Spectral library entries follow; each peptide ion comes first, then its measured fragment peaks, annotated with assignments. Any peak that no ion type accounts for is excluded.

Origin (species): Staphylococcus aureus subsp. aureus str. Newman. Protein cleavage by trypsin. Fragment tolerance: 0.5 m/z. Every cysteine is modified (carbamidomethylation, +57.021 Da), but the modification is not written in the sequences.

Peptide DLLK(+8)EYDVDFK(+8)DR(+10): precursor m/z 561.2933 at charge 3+
185.14 = 4 = y1
201.08 = 16 = a2
229.17 = 7 = b2
292.12 = 54 = y4^2
300.22 = 10 = y2
349.84 = 7 = y5^2
399.25 = 100 = y6^2
436.20 = 12 = y3
485.44 = 23 = y11^3
523.03 = 47 = y12^3
583.41 = 29 = y4
594.02 = 13 = y9-H2O^2
602.83 = 21 = y9^2
670.77 = 41 = y10^2
698.45 = 31 = y5
727.60 = 53 = y11^2
749.29 = 13 = b12^2
885.52 = 48 = b7
886.52 = 16 = b7 M+1
984.53 = 4 = b8
1075.64 = 4 = y8
1099.64 = 16 = b9
1100.68 = 5 = b9 M+1
Estimated probability: 99%

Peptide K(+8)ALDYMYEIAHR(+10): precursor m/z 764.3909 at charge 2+
393.22 = 16 = y3
418.26 = 11 = b4-H2O
436.26 = 20 = b4
506.34 = 25 = y4
507.26 = 11 = y4 M+1
599.31 = 11 = b5
635.40 = 25 = y5
660.88 = 44 = y10^2
696.21 = 40 = y11^2
730.47 = 17 = b6
755.17 = 98 = prec-H2O^2
798.46 = 66 = y6
799.45 = 10 = y6 M+1
893.41 = 15 = b7
929.47 = 87 = y7
930.61 = 10 = y7 M+1
1022.57 = 14 = b8
1092.59 = 100 = y8
1093.63 = 23 = y8 M+1
1135.65 = 19 = b9
1206.77 = 22 = b10
1207.63 = 39 = y9
1208.54 = 13 = y9 M+1
1320.69 = 20 = y10
1343.81 = 13 = b11
1391.72 = 19 = y11
Estimated probability: 99%

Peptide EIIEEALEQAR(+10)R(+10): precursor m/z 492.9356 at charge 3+
185.12 = 2 = y1
275.67 = 3 = y4^2
338.20 = 11 = b3-H2O
396.76 = 10 = y6^2
412.11 = 42 = y10^3
432.10 = 16 = y7^2
467.30 = 4 = b4-H2O
496.85 = 5 = y8^2
532.36 = 4 = y4-H2O
561.25 = 100 = y9^2
617.80 = 31 = y10^2
Estimated probability: 99%

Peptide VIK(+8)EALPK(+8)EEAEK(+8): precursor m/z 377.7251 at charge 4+
185.13 = 4 = a2
213.12 = 2 = b2
331.71 = 13 = b6^2
349.16 = 2 = b3
414.67 = 2 = y7-H2O^2
423.76 = 100 = y7^2
432.66 = 15 = y11^3
470.30 = 34 = y12^3
480.39 = 3 = y8^2
549.39 = 5 = b5
613.13 = 2 = y5
Estimated probability: 99%